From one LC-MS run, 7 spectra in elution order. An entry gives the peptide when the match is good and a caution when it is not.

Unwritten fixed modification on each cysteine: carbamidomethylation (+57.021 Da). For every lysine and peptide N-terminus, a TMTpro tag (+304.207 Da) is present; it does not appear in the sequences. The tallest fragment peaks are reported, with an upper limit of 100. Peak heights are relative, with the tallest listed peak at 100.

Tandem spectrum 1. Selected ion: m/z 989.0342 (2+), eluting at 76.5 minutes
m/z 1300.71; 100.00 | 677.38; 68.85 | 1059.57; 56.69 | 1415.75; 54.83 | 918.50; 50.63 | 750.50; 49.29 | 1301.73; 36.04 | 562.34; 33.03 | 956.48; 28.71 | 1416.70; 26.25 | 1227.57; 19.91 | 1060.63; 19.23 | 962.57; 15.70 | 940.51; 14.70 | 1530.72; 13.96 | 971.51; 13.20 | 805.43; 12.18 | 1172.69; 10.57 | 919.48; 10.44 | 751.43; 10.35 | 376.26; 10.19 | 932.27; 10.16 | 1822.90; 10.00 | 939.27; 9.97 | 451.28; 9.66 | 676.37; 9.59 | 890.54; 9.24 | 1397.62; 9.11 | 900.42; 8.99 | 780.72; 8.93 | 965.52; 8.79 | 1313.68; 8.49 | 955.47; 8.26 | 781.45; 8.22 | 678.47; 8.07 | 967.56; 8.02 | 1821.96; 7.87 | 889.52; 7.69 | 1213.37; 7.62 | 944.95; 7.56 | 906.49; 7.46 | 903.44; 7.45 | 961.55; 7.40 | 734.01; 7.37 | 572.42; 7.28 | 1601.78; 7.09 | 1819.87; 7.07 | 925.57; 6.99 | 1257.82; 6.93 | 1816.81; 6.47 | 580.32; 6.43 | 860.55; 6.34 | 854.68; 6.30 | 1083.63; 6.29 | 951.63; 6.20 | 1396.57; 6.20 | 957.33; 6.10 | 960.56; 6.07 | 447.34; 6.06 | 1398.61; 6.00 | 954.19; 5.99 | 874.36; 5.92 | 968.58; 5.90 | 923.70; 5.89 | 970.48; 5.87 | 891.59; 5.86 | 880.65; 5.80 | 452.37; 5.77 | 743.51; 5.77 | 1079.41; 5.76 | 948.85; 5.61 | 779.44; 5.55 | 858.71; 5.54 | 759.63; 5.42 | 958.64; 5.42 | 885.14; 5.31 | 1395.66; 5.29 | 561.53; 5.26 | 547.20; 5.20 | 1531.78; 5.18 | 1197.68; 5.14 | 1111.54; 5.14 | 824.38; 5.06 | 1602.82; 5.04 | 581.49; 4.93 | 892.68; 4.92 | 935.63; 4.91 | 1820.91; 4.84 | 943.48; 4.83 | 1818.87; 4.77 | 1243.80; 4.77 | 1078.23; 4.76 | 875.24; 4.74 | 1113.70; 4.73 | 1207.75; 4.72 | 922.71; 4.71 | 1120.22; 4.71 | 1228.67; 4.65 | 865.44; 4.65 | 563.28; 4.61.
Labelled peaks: y6 at 750.50; y7 +D at 865.44; y8 +P at 962.57; y9 +P at 1059.57; y10 +L at 1172.69; y11 +A at 1243.80; y12 +G at 1300.71; y13 +N(+0.98) at 1415.75; y14 +N(+0.98) at 1530.72; y15 +A at 1601.78; b1 +A at 376.26; b2 +A at 447.34; b3 +N(+0.98) at 562.34; b4 +N(+0.98) at 677.38; b6 +GA at 805.43; b7 +L at 918.50; b10 +PPD at 1227.57; b7-18 at 900.42; a7 at 890.54; b3 13C at 563.28; b4 13C at 678.47; y6 13C at 751.43; b7 13C at 919.48; y9 13C at 1060.63; b10 13C at 1228.67; y12 13C at 1301.73; y13 13C at 1416.70; y14 13C at 1531.78; y15 13C at 1602.82
Proposed peptide: AAN(+0.98)N(+0.98)GALPPDLSYIVR [0.99]

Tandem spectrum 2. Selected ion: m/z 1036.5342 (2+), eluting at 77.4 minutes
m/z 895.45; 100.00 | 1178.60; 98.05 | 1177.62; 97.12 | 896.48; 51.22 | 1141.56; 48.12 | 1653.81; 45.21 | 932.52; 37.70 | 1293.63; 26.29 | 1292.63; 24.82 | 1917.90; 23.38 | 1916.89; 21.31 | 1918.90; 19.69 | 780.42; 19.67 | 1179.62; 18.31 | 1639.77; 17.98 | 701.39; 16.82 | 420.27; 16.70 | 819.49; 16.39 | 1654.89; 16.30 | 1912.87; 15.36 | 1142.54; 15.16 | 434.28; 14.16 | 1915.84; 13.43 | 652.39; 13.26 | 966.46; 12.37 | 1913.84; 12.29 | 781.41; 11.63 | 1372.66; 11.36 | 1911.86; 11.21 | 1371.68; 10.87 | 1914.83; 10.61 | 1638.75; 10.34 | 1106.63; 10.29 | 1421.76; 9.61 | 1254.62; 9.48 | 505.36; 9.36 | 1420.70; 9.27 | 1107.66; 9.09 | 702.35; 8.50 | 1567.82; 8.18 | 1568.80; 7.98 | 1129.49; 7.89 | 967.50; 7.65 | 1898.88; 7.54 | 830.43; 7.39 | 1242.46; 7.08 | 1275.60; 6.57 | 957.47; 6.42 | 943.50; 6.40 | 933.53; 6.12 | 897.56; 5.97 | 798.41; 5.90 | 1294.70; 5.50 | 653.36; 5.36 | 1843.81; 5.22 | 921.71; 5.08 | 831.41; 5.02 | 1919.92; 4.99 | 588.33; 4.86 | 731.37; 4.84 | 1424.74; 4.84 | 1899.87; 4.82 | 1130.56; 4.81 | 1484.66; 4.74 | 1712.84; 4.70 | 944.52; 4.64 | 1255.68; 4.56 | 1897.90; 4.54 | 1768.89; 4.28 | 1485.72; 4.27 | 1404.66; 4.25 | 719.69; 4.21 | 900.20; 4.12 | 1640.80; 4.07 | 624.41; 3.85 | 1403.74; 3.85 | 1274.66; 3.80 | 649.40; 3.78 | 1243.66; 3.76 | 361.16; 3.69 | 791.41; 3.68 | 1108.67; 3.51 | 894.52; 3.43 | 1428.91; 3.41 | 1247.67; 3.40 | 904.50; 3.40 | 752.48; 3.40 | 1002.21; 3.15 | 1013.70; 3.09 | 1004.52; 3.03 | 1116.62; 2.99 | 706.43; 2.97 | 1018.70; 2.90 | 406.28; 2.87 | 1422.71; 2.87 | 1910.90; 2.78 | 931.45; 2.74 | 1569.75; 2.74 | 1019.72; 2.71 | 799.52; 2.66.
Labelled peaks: y3 +GER at 361.16; y6 +GGL at 588.33; y7 +L at 701.39; y8 +E at 830.43; y9 +L at 943.50; y10 +Y at 1106.63; y11 +A at 1177.62; y12 +N(+0.98) at 1292.63; y13 +Q at 1420.70; y14 +F at 1567.82; y15 +A at 1638.75; b1 +E at 434.28; b2 +A at 505.36; b3 +F at 652.39; b4 +Q at 780.42; b5 +N(+0.98) at 895.45; b6 +A at 966.46; b7 +Y at 1129.49; b9 +LE at 1371.68; b10 +L at 1484.66; b14 at 1768.89; b15 +E at 1897.90; y12-18 at 1274.66; y12-17 at 1275.60; y13-17 at 1403.74; a1 at 406.28; a3 at 624.41; a4 at 752.48; b3 13C at 653.36; y7 13C at 702.35; b4 13C at 781.41; y8 13C at 831.41; b5 13C at 896.48; y9 13C at 944.52; b6 13C at 967.50; y10 13C at 1107.66; b7 13C at 1130.56; b9 13C at 1372.66; y13 13C at 1421.76; b10 13C at 1485.72; y14 13C at 1568.80
Proposed peptide: EAFQN(+0.98)AYLELGGLGER [0.99]

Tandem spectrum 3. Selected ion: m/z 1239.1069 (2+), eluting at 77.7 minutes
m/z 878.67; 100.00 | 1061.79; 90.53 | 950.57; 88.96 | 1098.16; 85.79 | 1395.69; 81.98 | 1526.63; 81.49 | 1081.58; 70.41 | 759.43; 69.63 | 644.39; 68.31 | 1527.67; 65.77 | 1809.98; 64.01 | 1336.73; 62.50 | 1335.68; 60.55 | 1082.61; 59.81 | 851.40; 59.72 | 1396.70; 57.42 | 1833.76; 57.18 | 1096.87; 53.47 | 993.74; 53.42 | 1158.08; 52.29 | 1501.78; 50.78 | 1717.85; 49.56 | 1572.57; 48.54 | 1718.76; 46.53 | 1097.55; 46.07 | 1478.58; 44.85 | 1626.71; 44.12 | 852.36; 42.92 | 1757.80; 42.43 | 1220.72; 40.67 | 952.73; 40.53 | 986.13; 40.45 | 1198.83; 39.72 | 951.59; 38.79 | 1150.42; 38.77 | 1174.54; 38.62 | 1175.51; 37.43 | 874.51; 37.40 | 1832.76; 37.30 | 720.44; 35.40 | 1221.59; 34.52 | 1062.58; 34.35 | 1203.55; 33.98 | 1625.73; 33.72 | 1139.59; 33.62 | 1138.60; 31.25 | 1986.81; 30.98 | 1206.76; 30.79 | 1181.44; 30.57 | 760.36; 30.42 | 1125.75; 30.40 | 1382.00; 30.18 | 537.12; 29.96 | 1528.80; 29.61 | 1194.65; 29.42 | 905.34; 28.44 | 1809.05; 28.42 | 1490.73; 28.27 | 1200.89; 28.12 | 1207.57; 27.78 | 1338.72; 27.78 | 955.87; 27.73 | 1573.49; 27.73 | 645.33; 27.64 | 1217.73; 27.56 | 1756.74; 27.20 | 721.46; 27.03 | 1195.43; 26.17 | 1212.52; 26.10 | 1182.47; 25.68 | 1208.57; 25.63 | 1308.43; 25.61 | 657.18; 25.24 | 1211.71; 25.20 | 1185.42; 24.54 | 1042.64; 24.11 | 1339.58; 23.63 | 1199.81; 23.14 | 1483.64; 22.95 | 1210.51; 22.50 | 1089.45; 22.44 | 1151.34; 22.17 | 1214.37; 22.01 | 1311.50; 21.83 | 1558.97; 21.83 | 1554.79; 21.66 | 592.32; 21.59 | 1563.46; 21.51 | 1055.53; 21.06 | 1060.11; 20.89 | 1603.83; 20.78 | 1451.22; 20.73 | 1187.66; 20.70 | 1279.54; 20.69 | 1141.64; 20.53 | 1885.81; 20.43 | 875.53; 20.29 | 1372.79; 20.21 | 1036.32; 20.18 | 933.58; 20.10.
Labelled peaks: y5 at 644.39; y6 +D at 759.43; y7 +D at 874.51; y9 +FE at 1150.42; y11 +ST at 1338.72; y12 +G at 1395.69; y13 +M at 1526.63; y14 +V at 1625.73; y15 +M at 1756.74; y17(2+) +TQ at 993.74; b3 +SVT at 592.32; b4 +Q at 720.44; b5 +M at 851.40; b6 +V at 950.57; b7 +M at 1081.58; b8 +G at 1138.60; b13 at 1717.85; b14 +D at 1832.76; b6-17 at 933.58; y5 13C at 645.33; y6 13C at 760.36; y7 13C at 875.53; b6 13C at 951.59; b7 13C at 1082.61; y9 13C at 1151.34; y11 13C at 1339.58; y12 13C at 1396.70; y13 13C at 1527.67; b13 13C at 1718.76
Proposed peptide: SVTQMVMGSTFEDDQEVIR at M+1 [0.99]

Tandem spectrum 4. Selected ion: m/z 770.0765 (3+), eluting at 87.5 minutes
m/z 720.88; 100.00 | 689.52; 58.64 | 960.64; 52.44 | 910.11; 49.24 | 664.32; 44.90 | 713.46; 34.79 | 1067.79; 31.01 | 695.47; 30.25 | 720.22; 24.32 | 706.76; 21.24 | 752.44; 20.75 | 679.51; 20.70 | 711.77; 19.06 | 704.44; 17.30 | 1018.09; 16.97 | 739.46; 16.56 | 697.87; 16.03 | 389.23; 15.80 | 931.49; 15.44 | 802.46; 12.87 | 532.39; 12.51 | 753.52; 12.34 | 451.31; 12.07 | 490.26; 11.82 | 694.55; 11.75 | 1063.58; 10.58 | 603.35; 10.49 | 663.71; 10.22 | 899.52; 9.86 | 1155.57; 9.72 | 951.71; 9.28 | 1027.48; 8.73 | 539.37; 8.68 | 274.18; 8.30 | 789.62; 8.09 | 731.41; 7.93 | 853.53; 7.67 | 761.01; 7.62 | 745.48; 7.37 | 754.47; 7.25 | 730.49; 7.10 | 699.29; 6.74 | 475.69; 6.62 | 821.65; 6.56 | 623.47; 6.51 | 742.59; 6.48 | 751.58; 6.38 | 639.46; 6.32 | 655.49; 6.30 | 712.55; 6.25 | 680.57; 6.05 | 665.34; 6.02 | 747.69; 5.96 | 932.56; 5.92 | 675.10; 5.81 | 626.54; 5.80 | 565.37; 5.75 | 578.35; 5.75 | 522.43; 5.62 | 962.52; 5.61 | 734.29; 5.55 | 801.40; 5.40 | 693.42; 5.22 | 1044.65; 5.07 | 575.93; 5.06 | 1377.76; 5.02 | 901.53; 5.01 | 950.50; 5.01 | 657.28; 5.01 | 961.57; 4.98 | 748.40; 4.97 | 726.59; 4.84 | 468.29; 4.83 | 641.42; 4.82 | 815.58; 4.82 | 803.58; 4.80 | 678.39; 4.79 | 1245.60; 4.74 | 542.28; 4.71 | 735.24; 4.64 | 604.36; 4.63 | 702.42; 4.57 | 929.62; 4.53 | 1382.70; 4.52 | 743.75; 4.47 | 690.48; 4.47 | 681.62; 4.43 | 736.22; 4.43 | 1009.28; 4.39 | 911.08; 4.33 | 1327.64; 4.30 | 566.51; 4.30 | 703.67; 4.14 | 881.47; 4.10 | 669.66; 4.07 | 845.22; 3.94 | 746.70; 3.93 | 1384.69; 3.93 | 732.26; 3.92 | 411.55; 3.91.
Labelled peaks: y2 +VR at 274.18; y3 +D at 389.23; y4 +T at 490.26; y5 +I at 603.35; y6 +Q at 731.41; y7 +A at 802.46; y8 +E at 931.49; y9 +L at 1044.65; y11 +SN at 1245.60; y11(2+) at 623.47; b2 +M(+15.99)I at 565.37; b3 +Q at 693.42; b5 +EQ at 950.50; b6 +I at 1063.58; b6(2+) at 532.39; b9 +SNL at 1377.76; b9(2+) at 689.52; b11(2+) +EA at 789.62; b13(2+) +QI at 910.11; b14(2+) +T at 960.64; b15(2+) +D at 1018.09; b16(2+) +V at 1067.79; y6-18 at 713.46; y9-17 at 1027.48; b14-18(2+) at 951.71; y5 13C at 604.36; y6 13C at 732.26; y7 13C at 803.58
Proposed peptide: M(+15.99)IQEQISNLEAQITDVR [0.99]

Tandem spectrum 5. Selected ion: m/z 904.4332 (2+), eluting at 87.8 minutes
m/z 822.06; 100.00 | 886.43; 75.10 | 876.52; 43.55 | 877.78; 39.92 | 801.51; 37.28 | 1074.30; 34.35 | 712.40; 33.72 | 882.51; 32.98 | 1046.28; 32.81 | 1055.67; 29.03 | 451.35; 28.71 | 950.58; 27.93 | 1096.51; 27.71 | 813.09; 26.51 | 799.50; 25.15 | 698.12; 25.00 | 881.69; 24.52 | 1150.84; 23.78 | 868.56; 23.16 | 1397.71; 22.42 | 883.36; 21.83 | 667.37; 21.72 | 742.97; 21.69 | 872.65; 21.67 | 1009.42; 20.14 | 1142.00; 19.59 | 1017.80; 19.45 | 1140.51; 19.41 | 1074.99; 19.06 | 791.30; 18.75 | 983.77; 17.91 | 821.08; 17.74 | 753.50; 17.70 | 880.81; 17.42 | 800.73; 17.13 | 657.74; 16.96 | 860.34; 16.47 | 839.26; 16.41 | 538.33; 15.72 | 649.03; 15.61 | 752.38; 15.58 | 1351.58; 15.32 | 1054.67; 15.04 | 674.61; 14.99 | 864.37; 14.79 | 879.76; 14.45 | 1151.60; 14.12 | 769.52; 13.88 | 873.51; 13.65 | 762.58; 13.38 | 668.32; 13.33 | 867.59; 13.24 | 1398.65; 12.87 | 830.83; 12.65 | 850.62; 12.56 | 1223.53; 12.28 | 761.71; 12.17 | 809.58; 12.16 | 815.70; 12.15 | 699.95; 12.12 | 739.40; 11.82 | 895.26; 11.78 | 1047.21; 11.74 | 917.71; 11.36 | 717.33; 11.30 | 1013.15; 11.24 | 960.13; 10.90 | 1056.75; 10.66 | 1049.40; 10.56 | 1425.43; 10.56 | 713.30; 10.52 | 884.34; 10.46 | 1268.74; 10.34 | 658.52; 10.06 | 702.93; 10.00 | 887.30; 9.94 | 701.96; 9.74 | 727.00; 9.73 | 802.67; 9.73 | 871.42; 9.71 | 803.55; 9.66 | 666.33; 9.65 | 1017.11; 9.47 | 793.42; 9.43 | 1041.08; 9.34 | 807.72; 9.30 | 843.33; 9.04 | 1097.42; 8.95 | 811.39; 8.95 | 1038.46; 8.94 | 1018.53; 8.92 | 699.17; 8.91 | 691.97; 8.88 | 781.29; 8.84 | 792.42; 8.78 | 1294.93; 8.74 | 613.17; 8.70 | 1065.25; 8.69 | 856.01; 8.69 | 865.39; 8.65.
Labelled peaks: y6 at 668.32; y7 +M at 799.50; y10 +PVT at 1096.51; b3 +FME at 712.40; b4 +P at 809.58; b7 +VTM at 1140.51; b8 +Q at 1268.74; b9 +E at 1397.71; b3 13C at 713.30; y10 13C at 1097.42; b9 13C at 1398.65
Proposed peptide: FMEPVTMQESGTF [0.65]

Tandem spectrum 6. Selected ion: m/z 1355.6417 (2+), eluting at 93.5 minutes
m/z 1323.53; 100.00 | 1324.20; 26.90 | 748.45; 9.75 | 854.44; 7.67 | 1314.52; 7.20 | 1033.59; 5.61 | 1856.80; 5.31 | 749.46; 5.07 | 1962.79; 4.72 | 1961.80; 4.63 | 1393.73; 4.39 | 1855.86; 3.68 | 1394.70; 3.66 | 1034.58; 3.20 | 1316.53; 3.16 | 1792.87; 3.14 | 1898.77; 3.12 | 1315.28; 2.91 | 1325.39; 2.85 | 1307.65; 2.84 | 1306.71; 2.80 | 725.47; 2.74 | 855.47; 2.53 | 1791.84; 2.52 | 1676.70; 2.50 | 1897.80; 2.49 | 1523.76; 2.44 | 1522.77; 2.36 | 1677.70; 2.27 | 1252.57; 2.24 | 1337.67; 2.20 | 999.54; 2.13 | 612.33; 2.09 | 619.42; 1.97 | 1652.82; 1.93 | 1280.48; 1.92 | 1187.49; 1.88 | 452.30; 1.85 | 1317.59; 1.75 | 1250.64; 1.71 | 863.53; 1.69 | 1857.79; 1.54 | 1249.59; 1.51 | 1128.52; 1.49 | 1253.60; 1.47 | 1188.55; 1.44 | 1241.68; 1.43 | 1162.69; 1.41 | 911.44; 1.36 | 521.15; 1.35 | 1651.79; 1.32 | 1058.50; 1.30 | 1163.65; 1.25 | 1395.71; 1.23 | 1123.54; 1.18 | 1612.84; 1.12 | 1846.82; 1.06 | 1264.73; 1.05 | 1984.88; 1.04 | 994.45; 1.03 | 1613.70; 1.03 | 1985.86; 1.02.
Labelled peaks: y5 at 619.42; y6 +E at 748.45; y7 +D at 863.53; y9 +GL at 1033.59; y12 +GSE at 1306.71; y13 +S at 1393.73; y14 +E at 1522.77; y17 +GM(+15.99)E at 1855.86; b1 +F at 452.30; b2 +C at 612.33; b3 +L at 725.47; b4 +E at 854.44; b5 +G at 911.44; b6 +M(+15.99) at 1058.50; b8 +EE at 1316.53; b12 at 1676.70; b14 +GL at 1846.82; b15 +D at 1961.80; y6 13C at 749.46; b4 13C at 855.47; y9 13C at 1034.58; y12 13C at 1307.65; b8 13C at 1317.59; y13 13C at 1394.70; y14 13C at 1523.76; b12 13C at 1677.70; b15 13C at 1962.79
Proposed peptide: FCLEGM(+15.99)EESGSEGLDELIFAR at M+1 [0.99]

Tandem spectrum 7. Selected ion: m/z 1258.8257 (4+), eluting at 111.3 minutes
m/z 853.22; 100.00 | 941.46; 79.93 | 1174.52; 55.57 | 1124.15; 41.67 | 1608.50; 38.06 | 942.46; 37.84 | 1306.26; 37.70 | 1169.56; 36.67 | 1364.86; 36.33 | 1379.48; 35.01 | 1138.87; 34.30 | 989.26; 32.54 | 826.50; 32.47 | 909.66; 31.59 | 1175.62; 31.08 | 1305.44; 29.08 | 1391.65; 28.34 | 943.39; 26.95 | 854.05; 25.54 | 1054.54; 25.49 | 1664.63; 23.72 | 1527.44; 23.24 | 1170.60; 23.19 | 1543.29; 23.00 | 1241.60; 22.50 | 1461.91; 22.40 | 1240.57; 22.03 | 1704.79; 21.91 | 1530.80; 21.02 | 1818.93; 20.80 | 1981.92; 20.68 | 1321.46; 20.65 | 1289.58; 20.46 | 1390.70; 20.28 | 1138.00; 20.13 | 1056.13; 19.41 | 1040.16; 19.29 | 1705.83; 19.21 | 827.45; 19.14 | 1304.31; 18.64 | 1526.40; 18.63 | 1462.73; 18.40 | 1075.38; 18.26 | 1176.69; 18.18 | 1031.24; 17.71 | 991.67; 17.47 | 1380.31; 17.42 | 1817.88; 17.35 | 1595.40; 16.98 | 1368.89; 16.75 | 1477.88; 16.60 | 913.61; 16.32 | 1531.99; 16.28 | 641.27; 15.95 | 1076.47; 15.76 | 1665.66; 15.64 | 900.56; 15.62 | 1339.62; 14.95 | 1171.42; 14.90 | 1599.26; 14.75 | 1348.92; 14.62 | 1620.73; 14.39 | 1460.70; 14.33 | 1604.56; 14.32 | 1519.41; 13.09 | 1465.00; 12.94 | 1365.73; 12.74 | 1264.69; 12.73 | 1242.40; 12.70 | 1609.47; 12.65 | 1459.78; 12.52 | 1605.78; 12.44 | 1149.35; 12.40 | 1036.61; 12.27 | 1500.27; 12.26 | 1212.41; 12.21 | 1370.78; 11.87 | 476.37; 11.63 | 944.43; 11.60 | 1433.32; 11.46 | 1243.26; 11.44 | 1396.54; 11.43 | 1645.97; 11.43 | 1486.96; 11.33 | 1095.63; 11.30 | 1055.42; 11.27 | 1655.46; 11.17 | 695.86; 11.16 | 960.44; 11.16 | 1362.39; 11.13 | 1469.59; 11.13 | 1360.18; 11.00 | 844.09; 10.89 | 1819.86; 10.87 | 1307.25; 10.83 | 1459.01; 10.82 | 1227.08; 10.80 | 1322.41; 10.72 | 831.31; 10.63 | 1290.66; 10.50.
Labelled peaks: y5 at 641.27; y7 +GQ at 826.50; y8 +D at 941.46; y9 +I at 1054.54; y10 +D at 1169.56; y11 +A at 1240.57; y12 +V at 1339.62; y16(2+) at 913.61; y20(2+) at 1138.00; y23(2+) +QGF at 1304.31; y24(2+) +E at 1368.89; y25(2+) +W at 1461.91; y26(2+) +E at 1526.40; y28(2+) +LY at 1664.63; b2 +GN at 476.37; b6 at 960.44; b8 +DV at 1174.52; b9 +D at 1289.58; b10 +T at 1390.70; b13 +SQV at 1704.79; b13(2+) at 853.22; b14 +L at 1817.88; b14(2+) at 909.66; b21(2+) at 1379.48; b23(2+) +SQ at 1486.96; b11-17 at 1460.70; b23-18(2+) or b11 at 1477.88; y7 13C at 827.45; y8 13C at 942.46; y9 13C at 1055.42; y10 13C at 1170.60; b8 13C at 1175.62; b9 13C at 1290.66; b13 13C at 1705.83; b14 13C at 1818.93
Proposed peptide: GNPEEEDVDTSQVLYEWEQGFSQSFTQEQVADIDGQYAMTR at M+1 [0.90]

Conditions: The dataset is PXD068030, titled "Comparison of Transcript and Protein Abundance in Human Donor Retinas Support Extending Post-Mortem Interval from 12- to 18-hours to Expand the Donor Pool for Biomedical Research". The sample analysed here came from Homo sapiens. The study tested whether extending the post-mortem interval from 12 to 18 hours changes transcript and protein abundance in human donor retinas. Paired eyes from 7 donors were used: the right eye retina was preserved at 12 hours and the left eye at 18 hours. Proteins were measured by TMTpro 16-plex quantitative proteomics, with all samples in one multiplex split into high-pH fractions. Retina punches were lysed in SDS/TEAB by bead beating and sonication, then S-Trap trypsin digested and TMTpro 16-plex labelled. The mixture was split into 20 online high-pH fractions, then run on low-pH 140-min RP LC on an Orbitrap Eclipse with SPS-MS3. Enzyme: trypsin. Acquired on Orbitrap Eclipse with CID. Low-resolution MS/MS; allow 0.5 m/z on fragment masses.